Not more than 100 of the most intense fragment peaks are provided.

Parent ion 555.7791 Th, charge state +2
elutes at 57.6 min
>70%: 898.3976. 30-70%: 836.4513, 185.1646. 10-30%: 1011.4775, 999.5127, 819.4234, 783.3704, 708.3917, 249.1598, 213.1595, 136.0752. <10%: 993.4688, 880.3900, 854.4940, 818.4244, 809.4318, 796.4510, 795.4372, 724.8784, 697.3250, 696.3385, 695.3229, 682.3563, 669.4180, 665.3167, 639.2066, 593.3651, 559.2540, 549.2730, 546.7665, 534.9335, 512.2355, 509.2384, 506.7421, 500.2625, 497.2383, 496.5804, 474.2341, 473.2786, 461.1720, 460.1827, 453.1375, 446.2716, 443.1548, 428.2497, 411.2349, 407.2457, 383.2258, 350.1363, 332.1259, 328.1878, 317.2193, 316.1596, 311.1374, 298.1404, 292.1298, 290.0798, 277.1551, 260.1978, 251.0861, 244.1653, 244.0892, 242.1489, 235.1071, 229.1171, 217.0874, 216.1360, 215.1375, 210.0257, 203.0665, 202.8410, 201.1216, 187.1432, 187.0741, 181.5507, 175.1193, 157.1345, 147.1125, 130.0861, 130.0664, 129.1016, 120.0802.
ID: VLDSFCEGLK
Certainty: secure
Chemical formula: C49H79N11O16S | Monoisotopic mass: 1109.5427 Da | Mass error: +0.9 ppm | Intensity explained: 55% | Backbone bonds with an ion: 8 of 9 | From protein: Hemoglobin fetal subunit beta (P02081) | Residues: 66-75 | Precursor neutral mass: 1109.544 Da
Identified fragments:
120.0802,F immonium
129.1016,y1-18
130.0861,y1-17
147.1125,y1
185.1646,a2
201.1216,int LD-28
203.0665,int DS
213.1595,b2
229.1171,int LD
235.1071,int SF
251.0861,int FC
260.1978,y2
290.0798,int CEG
317.2193,y3
328.1878,b3
332.1259,int DSF-18
350.1363,int DSF
428.2497,y4-18
497.2383,y9-18^2
546.7665,precursor-18^2
549.2730,y5
696.3385,y6
783.3704,y7
880.3900,y8-18
898.3976,y8
993.4688,y9-18
1011.4775,y9

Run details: This one is from Homo sapiens. Protease for the digest: trypsin. Instrument: Orbitrap Eclipse, HCD.